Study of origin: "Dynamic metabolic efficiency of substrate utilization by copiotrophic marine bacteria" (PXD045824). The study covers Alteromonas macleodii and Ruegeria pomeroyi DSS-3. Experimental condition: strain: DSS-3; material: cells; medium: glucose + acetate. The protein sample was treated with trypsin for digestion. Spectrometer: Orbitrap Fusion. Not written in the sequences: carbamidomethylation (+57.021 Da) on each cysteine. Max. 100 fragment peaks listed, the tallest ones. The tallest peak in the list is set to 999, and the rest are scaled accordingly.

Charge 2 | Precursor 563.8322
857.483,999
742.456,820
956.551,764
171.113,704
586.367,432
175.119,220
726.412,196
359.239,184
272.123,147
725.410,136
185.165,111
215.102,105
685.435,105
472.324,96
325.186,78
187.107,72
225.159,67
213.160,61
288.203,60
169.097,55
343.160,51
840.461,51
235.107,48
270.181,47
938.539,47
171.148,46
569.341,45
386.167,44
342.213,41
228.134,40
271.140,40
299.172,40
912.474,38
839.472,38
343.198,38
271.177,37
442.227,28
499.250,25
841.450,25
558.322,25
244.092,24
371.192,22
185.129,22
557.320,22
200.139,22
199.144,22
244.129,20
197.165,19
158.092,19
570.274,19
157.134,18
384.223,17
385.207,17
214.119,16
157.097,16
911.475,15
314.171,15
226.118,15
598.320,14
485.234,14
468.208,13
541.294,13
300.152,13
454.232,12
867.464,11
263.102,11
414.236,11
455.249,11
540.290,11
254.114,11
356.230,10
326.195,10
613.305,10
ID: AVVDGVNIAIR (99%)
Molecular formula: C49H87N15O15
Bond coverage: 9 of 10
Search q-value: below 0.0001
Protein match: Large ribosomal subunit protein uL24 (rplX, Q5LW47)
Position in protein: 35-45
Protein's organism: Ruegeria pomeroyi
Residues whose order the peaks leave open: A1-V2
Labelled peaks: 857.483 -> y8, 742.456 -> y7, 956.551 -> y9, 171.113 -> b2, 586.367 -> y5, 175.119 -> y1, 359.239 -> y3, 272.123 -> internal VDG, 215.102 -> internal VD, 685.435 -> y6, 472.324 -> y4, 187.107 -> internal VD-CO, 288.203 -> y2, 840.461 -> y8-NH3, 270.181 -> b3, 938.539 -> y9-H2O, 171.148 -> internal VV-CO, 569.341 -> y5-NH3, 386.167 -> internal DGVN, 342.213 -> y3-NH3, 228.134 -> internal NI, 271.140 -> internal GVN, 299.172 -> internal NIA, 271.177 -> y2-NH3, 442.227 -> b5, 371.192 -> internal VVDG, 185.129 -> internal IA, 200.139 -> internal NI-CO, 199.144 -> internal VV, 158.092 -> y1-NH3, 157.134 -> internal IA-CO, 384.223 -> internal GVNI, 385.207 -> b4, 214.119 -> internal VN, 157.097 -> internal GV, 314.171 -> internal VVD, 541.294 -> b6, 414.236 -> a5